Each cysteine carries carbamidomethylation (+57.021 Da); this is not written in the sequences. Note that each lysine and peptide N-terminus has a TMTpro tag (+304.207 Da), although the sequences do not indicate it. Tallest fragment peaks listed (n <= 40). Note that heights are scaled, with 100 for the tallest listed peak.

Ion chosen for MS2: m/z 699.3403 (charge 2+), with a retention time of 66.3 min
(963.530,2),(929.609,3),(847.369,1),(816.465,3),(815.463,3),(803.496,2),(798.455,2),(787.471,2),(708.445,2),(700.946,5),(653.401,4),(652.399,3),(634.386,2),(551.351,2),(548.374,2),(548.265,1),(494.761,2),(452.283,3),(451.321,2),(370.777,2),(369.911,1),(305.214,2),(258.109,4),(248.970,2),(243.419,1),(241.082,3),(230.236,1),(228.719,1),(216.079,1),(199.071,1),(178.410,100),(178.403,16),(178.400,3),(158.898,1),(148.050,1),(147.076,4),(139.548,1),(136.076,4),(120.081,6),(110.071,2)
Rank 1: FVTYFCEQ (0.60)
Ions assigned: {"120.081": "Imm-F", "136.076": "Imm-Y", "147.076": "y1", "258.109": "y2-H2O", "305.214": "cleaved tag", "452.283": "b1", "551.351": "b2", "634.386": "b3-H2O", "652.399": "b3", "787.471": "a4", "815.463": "b4"}

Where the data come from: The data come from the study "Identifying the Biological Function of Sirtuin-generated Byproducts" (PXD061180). Taxon: Homo sapiens. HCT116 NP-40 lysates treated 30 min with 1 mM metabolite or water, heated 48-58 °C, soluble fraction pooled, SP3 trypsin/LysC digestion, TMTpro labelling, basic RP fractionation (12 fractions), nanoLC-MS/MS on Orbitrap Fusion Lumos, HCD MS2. Recorded for this sample: strain: HCT116; material: cell lysate; extract: soluble fraction after 48-58 °C heat gradient; multiplexed treatments: water control, O-acetyl-ADP-ribose, ADP-ribose, nicotinamide, NAD, AMP (1 mM each). Digestion: trypsin. The peptide ions were fragmented by HCD; the mass spectrometer was Orbitrap Fusion Lumos.